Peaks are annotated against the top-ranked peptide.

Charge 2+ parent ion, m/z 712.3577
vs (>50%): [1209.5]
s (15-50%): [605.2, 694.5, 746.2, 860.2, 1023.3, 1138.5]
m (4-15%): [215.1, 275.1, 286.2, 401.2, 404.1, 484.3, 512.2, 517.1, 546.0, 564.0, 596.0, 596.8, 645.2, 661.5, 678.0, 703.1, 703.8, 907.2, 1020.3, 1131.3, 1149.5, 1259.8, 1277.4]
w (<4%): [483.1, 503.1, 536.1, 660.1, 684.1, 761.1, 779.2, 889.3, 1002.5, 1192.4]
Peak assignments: b2 215.1 | y3 275.1 | b3 286.2 | b4 401.2 | y4 404.1 | y9-H2O^2 503.1 | y9^2 512.2 | y5 517.1 | a5 536.1 | b5-H2O 546.0 | b5 564.0 | y11^2 605.2 | y6 645.2 | b6-H2O 660.1 | b6 678.0 | p-H2O^2 703.1 | y7 746.2 | b7-H2O 761.1 | b7 779.2 | y8 860.2 | b8-H2O 889.3 | b8 907.2 | b9-H2O 1002.5 | b9 1020.3 | y9 1023.3 | b10-H2O 1131.3 | y10 1138.5 | b10 1149.5 | y11-NH3 1192.4 | y11 1209.5 | b12 1277.4
Candidate sequences: {"TIADYNTQLEGAK": "confident"}
Mods: none
Elemental formula: C61H98N16O23
Theoretical neutral mass: 1422.6991 Da
Share of listed intensity explained: 83%
Bond coverage: 10 of 12
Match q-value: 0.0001
Stretches of unproven order: T1-I2, G11-A12

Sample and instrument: enzyme=trypsin. Spectra were recorded on Orbitrap Fusion Lumos using CID fragmentation. Fragment m/z values are accurate only to about 0.5.